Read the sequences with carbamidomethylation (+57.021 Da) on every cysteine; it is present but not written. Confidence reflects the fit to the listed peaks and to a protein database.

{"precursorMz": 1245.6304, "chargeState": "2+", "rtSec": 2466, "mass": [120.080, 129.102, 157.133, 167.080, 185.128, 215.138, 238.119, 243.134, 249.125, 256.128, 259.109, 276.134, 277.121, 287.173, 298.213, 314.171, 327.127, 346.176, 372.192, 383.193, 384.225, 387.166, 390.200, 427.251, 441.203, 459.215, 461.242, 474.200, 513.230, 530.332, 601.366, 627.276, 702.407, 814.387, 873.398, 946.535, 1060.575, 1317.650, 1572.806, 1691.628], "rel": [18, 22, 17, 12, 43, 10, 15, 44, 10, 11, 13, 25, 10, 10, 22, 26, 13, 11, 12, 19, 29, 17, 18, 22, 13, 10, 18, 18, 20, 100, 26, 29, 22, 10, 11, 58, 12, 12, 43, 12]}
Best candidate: LAIEFQSEPSAQENPFTAPSAKK (good)
PTMs: none; Mass error: +1.0 ppm; Intensity explained: 80%; Neutral mass: 2489.246 Da
Identified fragments: {"F immonium": 120.080, "y1-18": 129.102, "a2": 157.133, "b2": 185.128, "int. IE-28": 215.138, "int. PSA-18": 238.119, "int. IE": 243.134, "int. FT": 249.125, "int. PSA": 256.128, "int. FQ": 276.134, "int. SAK": 287.173, "b3": 298.213, "int. AIE": 314.171, "int. PFT": 346.176, "int. IEF-18": 372.192, "int. PSAK": 384.225, "int. IEF": 390.200, "b4": 427.251, "int. AIEF": 461.242, "int. PSAQE": 513.230, "y5": 530.332, "y6": 601.366, "int. PSAQEN": 627.276, "y7": 702.407, "y9": 946.535, "y10": 1060.575, "y15": 1572.806}

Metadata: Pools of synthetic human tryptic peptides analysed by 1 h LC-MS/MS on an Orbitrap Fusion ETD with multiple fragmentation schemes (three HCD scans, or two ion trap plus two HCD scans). Sample conditions: run type: standard. Fragmentation technique: HCD. These are synthetic peptides, not a digest.